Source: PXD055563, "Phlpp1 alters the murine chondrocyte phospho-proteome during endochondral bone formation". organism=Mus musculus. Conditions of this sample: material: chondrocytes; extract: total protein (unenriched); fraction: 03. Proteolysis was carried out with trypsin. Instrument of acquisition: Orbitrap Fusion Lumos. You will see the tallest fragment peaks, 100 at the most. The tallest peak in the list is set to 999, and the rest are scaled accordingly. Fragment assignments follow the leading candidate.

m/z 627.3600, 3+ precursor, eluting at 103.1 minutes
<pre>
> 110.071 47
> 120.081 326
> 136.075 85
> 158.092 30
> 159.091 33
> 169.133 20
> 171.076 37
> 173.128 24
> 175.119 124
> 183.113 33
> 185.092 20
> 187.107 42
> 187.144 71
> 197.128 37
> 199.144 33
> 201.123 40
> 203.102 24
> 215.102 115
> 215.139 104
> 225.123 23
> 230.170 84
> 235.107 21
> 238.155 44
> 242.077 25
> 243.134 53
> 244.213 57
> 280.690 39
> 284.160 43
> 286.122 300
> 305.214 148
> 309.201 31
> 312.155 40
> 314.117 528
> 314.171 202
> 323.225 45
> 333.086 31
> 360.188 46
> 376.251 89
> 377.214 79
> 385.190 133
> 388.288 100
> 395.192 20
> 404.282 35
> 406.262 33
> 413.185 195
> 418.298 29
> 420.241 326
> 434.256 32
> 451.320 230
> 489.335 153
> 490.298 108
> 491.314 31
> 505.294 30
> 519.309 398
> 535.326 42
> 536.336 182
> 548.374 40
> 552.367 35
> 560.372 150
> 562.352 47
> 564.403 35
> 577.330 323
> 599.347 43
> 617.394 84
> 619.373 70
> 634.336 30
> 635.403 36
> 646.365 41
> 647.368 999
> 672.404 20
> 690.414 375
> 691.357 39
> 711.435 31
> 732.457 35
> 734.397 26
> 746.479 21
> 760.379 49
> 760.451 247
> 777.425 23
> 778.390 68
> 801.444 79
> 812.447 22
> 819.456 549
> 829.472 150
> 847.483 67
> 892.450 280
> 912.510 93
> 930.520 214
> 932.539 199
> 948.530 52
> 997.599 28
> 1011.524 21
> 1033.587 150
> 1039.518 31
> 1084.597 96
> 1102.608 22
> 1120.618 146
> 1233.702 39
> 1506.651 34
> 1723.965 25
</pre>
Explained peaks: [(158.092, "y1-NH3"), (173.128, "internal LS-CO"), (175.119, "y1"), (183.113, "internal LS-H2O"), (185.092, "internal TT-H2O"), (187.144, "internal TI-CO"), (197.128, "internal TI-H2O"), (201.123, "internal LS"), (203.102, "internal TT"), (215.139, "internal TI"), (225.123, "internal IE-H2O"), (243.134, "internal IE"), (305.214, "tag ion"), (360.188, "y3-NH3"), (377.214, "y3"), (420.241, "b1"), (490.298, "y4"), (491.314, "a2"), (519.309, "b2"), (577.330, "y5"), (619.373, "a3"), (647.368, "b3"), (672.404, "y6-H2O"), (690.414, "y6"), (732.457, "a4"), (760.451, "b4"), (801.444, "y7-H2O"), (819.456, "y7"), (829.472, "b5-H2O"), (847.483, "b5"), (930.520, "b6-H2O"), (932.539, "y8"), (948.530, "b6"), (1033.587, "y9"), (1102.608, "y10-H2O"), (1120.618, "y10"), (1233.702, "y11")]
ID: [TMTpro]-DVQLSTIELSITTR
P(correct): 0.99
Mods: a TMTpro tag on the N-terminus
Calculated mass: 1879.0587 Da
Bonds covered: 12 of 13
Source protein: Acylglycerol kinase, mitochondrial (Agk, Q9ESW4)
Residues: 304-317
Organism: Mus musculus
Observed mass: 1879.058 Da